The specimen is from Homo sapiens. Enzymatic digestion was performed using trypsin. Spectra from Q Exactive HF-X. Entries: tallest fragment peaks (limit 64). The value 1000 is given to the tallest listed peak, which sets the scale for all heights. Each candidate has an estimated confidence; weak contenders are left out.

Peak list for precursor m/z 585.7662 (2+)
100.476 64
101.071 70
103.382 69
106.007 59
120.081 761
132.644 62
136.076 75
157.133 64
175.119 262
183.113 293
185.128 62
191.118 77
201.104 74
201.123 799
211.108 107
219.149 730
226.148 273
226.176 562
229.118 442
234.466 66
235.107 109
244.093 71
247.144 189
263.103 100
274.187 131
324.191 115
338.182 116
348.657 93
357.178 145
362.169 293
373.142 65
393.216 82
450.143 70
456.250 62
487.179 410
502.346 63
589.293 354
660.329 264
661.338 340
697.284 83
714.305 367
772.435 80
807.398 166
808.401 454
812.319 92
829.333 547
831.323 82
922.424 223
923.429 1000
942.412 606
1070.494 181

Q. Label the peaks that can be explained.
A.
* 175.119 = y(1) +R
* 338.182 = y(2) +Y
* 487.179 = y(3) +C[+45.9877]
* 714.305 = y(5) +QV
* 829.333 = y(6) +D
* 942.412 = y(7) +L
* 229.118 = b(2) +EV
* 697.284 = y(5)-17
* 211.108 = b(2)-18
* 324.191 = b(3)-18
* 201.123 = a(2)
* 357.178 = internal LDQ
* 101.071 = imm(Q)
* 136.076 = imm(Y)

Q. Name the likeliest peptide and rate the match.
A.
1. EVLDQVC[+45.9877]YR | near certain

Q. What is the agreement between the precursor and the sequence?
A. -2.6 ppm, based on a calculated m/z of 585.7677.

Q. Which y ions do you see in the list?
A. y1, y2, y3, y5, y6 and y7.

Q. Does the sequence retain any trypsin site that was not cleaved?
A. Count: 0.

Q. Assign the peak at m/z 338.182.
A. m/z 338.182 = y(2); the last 2 residues (YR), charge 1+.